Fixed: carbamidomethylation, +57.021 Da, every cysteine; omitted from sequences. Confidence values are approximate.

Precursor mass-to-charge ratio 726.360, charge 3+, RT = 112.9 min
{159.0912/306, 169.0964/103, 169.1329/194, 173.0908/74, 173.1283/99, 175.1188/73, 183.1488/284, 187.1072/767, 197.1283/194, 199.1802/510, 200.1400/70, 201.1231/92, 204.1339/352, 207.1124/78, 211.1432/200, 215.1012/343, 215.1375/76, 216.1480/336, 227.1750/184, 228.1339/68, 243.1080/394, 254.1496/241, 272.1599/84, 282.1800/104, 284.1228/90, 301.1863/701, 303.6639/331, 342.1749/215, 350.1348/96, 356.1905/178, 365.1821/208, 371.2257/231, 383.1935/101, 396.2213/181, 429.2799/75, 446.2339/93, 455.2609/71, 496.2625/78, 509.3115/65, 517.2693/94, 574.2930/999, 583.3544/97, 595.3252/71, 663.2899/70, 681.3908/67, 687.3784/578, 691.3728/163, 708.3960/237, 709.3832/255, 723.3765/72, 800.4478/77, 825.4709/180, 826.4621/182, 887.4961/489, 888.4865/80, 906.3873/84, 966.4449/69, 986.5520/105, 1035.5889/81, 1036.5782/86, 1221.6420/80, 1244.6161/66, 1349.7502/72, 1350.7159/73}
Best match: DVSFDVNEGEVVSLIGANGAGK (confidence 99%)
Calculated mass: 2176.0648 Da
Share of listed intensity explained: 41%
Bonds covered: 11 of 21
From protein: ABC transporter ATP-binding protein (IGS65_000440, A0AAX1K2H8)
Precursor neutral mass: 2176.058 Da
Order not shown by the fragments: D1-V2, S3-V6, N7-E8, G9-V11, N18-A20, G21-K22
Peak labels: y(7) at 574.29; a(2) at 187.11; y(8) at 687.38; y(10) at 887.50; GAN internal at 243.11; y(2) at 204.13; b(2) at 215.10; SLIG internal at 371.23; IGAN internal at 356.19; y(11) at 986.55; SFD internal at 350.13; y(6) at 517.27; y(5) at 446.23; b(3)-H2O at 284.12; b(8) at 906.39; y(9) at 800.45; b(6) at 663.29

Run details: Taxonomy: Streptococcus mutans serotype C. Sample conditions: material: cytoplasmic membrane; medium: Terleckyj defined medium; genotype: wild type. Digestion protease: trypsin. MS/MS acquired on Q Exactive HF.